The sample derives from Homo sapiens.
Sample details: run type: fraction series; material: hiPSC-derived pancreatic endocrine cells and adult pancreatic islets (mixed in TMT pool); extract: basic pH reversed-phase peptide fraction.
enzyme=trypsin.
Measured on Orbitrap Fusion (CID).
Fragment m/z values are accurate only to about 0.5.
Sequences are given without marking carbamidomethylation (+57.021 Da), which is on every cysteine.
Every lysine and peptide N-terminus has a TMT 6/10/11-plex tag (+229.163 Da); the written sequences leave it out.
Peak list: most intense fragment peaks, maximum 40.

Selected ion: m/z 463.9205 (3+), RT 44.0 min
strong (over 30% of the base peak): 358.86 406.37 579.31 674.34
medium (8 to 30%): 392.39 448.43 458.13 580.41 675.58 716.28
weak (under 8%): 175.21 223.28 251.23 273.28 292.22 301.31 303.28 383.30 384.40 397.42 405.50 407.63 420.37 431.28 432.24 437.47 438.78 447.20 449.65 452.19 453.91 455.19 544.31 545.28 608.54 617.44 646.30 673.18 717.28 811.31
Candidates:
1. AFPEHLYQR - firm, 99%
Modified residues: only the fixed ones; Molecular formula: C62[13C]4H97N16[15N]O16; Calculated mass: 1388.7404 Da; Organism: Homo sapiens; Measured neutral mass: 1388.740 Da; Residues the ladder does not order: A1-F2, P3-E4, L6-Y7
Peaks accounted for: 175.21 is y1, 303.28 is y2, 358.86 is y5 2+, 397.42 is b5-H2O 2+, 406.37 is b5 2+, 448.43 is b2, 458.13 is precursor-H2O 3+, 544.31 is b7 2+, 579.31 is y4, 580.41 is y4 13C, 608.54 is b8 2+, 674.34 is b4, 716.28 is y5, 717.28 is y5 13C, 811.31 is b5